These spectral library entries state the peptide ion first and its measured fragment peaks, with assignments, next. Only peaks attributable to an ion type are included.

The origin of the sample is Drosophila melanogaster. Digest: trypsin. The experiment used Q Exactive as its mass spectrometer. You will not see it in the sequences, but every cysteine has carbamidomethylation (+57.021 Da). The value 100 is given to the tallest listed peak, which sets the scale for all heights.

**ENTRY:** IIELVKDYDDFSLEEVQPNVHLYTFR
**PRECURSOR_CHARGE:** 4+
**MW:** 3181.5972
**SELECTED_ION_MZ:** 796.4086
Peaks
101.07:3 "Q immonium"
110.07:3 "H immonium"
120.08:20 "F immonium"
136.08:3 "Y immonium"
173.13:6 "SL-28 internal"
175.12:4 "y1"
183.11:2 "SL-18 internal"
199.18:23 "a2"
201.12:5 "SL internal"
207.11:1 "FS-28 internal"
215.14:3 "IE-28 internal"
227.18:12 "b2"
228.13:5 "VQ internal"
235.11:3 "FS internal"
241.08:2 "EE-18 internal"
243.13:8 "IE internal"
259.09:6 "EE internal"
311.17:1 "PNV internal"
322.19:1 "y2"
340.15:2 "EEV-18 internal"
356.22:9 "b3"
357.18:1 "EVQ internal"
358.16:2 "EEV internal"
372.18:3 "LEE internal"
418.72:2 "y6(2+)"
423.23:2 "y3"
455.29:3 "IELV internal"
469.30:5 "b4"
586.30:8 "y4"
699.38:10 "y5"
743.38:4 "y12-17(2+)"
836.44:14 "y6"
872.95:5 "y14(2+)"
935.50:2 "y7"
1146.61:100 "y9"
1204.60:7 "b10"
1256.64:26 "y10-18"
1373.73:6 "y11"
1502.78:15 "y12"
1613.80:11 "y13-18"
1631.82:20 "y13"
$$$$
Match confidence: confident

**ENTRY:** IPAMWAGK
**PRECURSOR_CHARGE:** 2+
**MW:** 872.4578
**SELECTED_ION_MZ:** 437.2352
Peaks
104.05:3 "M immonium"
129.10:23 "y1-18"
130.09:4 "y1-17"
141.10:7 "PA-28 internal"
147.11:6 "y1"
169.10:10 "PA internal"
183.15:5 "a2"
186.12:2 "y2-18"
204.13:6 "y2"
211.15:4 "b2"
275.17:5 "y3"
300.14:4 "PAM internal"
380.69:100 "y7(2+)"
389.17:3 "AMW internal"
461.25:9 "y4"
486.22:2 "PAMW internal"
557.25:6 "PAMWA internal"
592.29:19 "y5"
614.28:1 "PAMWAG internal"
663.33:31 "y6"
760.38:39 "y7"
$$$$
Match confidence: confident